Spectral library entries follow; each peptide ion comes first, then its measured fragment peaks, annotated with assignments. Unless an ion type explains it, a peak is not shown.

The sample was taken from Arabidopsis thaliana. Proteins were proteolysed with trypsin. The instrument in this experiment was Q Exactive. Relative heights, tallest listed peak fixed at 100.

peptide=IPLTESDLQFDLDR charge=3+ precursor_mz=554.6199
(120.082,71) (imm F),
(158.093,8) (y1-NH3),
(175.120,59) (y1),
(183.150,13) (a2),
(211.145,19) (b2),
(263.104,7) (internal-FD),
(273.121,11) (y2-NH3),
(290.147,12) (y2),
(294.183,10) (internal-PLT-H2O),
(312.194,8) (internal-PLT),
(324.231,7) (b3),
(388.193,9) (y6-H2O(2+)),
(403.232,66) (y3),
(441.240,10) (internal-PLTE),
(518.260,63) (y4),
(623.338,7) (b6-H2O),
(643.296,25) (internal-PLTESD),
(665.329,100) (y5),
(738.372,16) (b7-H2O),
(756.382,90) (b7),
(776.362,33) (y6-NH3),
(793.387,17) (y6),
(841.469,6) (a8),
(869.468,8) (b8)
Reliability: firm

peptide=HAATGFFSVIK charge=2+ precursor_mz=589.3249
(120.082,52) (imm F),
(129.103,52) (y1-H2O),
(130.086,38) (y1-NH3),
(147.114,56) (y1),
(181.109,75) (a2),
(209.104,100) (b2),
(260.198,38) (y2),
(262.130,28) (b3-H2O),
(359.267,7) (y3),
(401.191,19) (b8-H2O(2+)),
(410.194,7) (b8(2+)),
(446.300,8) (y4),
(585.282,31) (b6),
(593.365,9) (y5),
(732.354,23) (b7),
(801.374,46) (b8-H2O),
(819.381,30) (b8),
(898.493,7) (y8),
(900.437,19) (b9-H2O),
(918.443,19) (b9),
(969.548,42) (y9),
(1040.579,34) (y10)
Reliability: firm

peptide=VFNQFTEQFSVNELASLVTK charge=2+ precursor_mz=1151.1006
(120.082,47) (imm F),
(147.113,12) (y1),
(201.124,10) (internal-SL),
(219.151,34) (a2),
(243.111,67) (internal-NQ),
(247.146,49) (b2),
(248.161,43) (y2),
(347.231,41) (y3),
(361.189,13) (b3),
(390.179,45) (internal-FNQ),
(460.318,32) (y4),
(489.247,41) (b4),
(547.348,54) (y5),
(618.387,54) (y6),
(619.287,10) (b5-NH3),
(636.316,18) (b5),
(719.354,10) (b6-H2O),
(731.472,29) (y7),
(860.503,10) (y8),
(974.564,61) (y9),
(1073.618,30) (y10),
(1160.657,100) (y11),
(1307.728,83) (y12),
(1418.754,30) (y13-NH3),
(1435.768,41) (y13),
(1564.813,31) (y14),
(1665.868,52) (y15),
(1812.931,27) (y16)
Reliability: firm

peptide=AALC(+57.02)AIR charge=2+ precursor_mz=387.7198
(143.082,19) (b2),
(175.120,77) (y1),
(359.240,37) (y3),
(519.274,100) (y4),
(632.362,58) (y5),
(703.400,16) (y6)
Reliability: firm

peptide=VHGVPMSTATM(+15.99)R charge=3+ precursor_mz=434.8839
(175.120,32) (y1),
(189.089,8) (internal-ST),
(209.141,100) (a2),
(237.137,75) (b2),
(294.157,40) (b3),
(359.206,11) (y3-CH4SO),
(365.231,11) (a4),
(393.227,44) (b4),
(423.203,9) (y3),
(490.277,29) (b5),
(494.246,10) (y4),
(595.289,51) (y5),
(618.324,27) (y6-CH4SO)
Reliability: firm